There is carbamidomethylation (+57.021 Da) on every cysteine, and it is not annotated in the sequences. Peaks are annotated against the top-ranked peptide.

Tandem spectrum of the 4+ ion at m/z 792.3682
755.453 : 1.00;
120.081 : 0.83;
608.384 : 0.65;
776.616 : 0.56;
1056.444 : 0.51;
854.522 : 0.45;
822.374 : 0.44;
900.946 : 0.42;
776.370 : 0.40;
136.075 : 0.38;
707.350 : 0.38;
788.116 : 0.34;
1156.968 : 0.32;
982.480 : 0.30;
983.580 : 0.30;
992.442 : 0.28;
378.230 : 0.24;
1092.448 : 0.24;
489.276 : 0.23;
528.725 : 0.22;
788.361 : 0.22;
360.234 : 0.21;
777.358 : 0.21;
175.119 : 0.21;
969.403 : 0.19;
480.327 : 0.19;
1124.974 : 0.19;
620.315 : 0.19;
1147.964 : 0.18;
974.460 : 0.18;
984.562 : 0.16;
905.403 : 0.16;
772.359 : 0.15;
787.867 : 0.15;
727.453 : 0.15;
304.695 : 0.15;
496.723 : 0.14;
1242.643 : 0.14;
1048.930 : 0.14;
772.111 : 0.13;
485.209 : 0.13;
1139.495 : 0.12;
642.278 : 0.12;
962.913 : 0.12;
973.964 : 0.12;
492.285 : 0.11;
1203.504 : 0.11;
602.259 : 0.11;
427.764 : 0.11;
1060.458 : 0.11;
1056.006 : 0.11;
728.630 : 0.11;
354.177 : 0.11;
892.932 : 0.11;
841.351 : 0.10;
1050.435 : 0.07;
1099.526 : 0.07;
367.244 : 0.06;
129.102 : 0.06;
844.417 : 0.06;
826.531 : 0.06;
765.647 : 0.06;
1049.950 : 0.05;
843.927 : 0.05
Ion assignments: 175.119: y1 | 360.234: y3 | 489.276: y4 | 620.315: y5 | 707.350: y6 | 354.177: y6^2 | 822.374: y7 | 969.403: y8 | 485.209: y8^2 | 1056.444: y9 | 528.725: y9^2 | 1203.504: y10 | 602.259: y10^2 | 841.351: y14^2 | 905.403: y15^2 | 962.913: y16^2 | 642.278: y16^3 | 1048.930: y18^2 | 1092.448: y19^2 | 728.630: y19^3 | 1156.968: y20^2 | 367.244: b3 | 480.327: b4 | 608.384: b5 | 304.695: b5^2 | 755.453: b6 | 378.230: b6^2 | 854.522: b7 | 427.764: b7^2 | 492.285: b8^2 | 1242.643: b11 | 843.927: b15^2 | 900.946: b16^2 | 982.480: b17^2 | 1056.006: b18^2 | 1099.526: b19^2 | 992.442: y9-CH4SO | 496.723: y9-CH4SO^2 | 1124.974: y20-CH4SO^2 | 1147.964: y20-H2O^2 | 973.964: b17-NH3^2 | 826.531: a7 | 776.370: parent-CH4SO^4 | 787.867: parent-H2O^4 | 788.116: parent-NH3^4 | 120.081: Imm-F | 136.075: Imm-Y | 776.616: parent-CH4SO^4+i | 788.361: parent-NH3^4+i | 974.460: b17-NH3^2+i
Call: RPIIQFVESGDDKNSNYFSM(+15.99)DSMEGKR
Probability correct: 0.99
Molecular formula: C134H208N38O47S2 | Matched intensity: 88% | Backbone bonds with an ion: 21 of 26 | From protein: Tripartite motif-containing protein 29 (TRIM29, Q14134) | Position in protein: 77-103 | Observed mass: 3165.444 Da

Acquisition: Organism of origin: Homo sapiens. The digest was prepared with trypsin. Fragmentation method: HCD.